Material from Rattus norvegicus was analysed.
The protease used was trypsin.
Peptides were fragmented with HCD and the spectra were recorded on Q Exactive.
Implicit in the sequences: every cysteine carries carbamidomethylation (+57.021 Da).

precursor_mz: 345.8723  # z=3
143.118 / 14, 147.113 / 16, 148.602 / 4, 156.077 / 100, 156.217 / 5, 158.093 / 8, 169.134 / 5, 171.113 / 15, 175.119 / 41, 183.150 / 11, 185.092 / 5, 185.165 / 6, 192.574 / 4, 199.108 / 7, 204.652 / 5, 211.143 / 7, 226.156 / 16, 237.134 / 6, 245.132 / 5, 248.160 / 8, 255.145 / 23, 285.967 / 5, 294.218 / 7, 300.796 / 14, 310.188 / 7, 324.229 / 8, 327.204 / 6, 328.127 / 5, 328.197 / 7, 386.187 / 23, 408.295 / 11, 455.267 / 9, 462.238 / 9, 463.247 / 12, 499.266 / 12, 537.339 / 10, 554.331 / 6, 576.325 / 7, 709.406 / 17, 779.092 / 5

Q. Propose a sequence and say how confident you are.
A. TPKPLLMVH (99%)

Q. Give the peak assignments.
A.
- y1, 156.077
- y2, 255.145
- y3, 386.187
- y4, 499.266
- y6, 709.406
- b2, 199.108
- b3, 327.204
- b5, 537.339
- y2-H2O, 237.134
- a2, 171.113
- int(PL-CO), 183.150
- int(PL), 211.143
- int(PK), 226.156
- int(LM), 245.132
- int(PLL), 324.229
- int(PLLM), 455.267

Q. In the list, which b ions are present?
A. b2, b3 and b5.

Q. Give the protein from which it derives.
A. Epoxide hydrolase 1 (Ephx1, P07687), residues 140 to 148.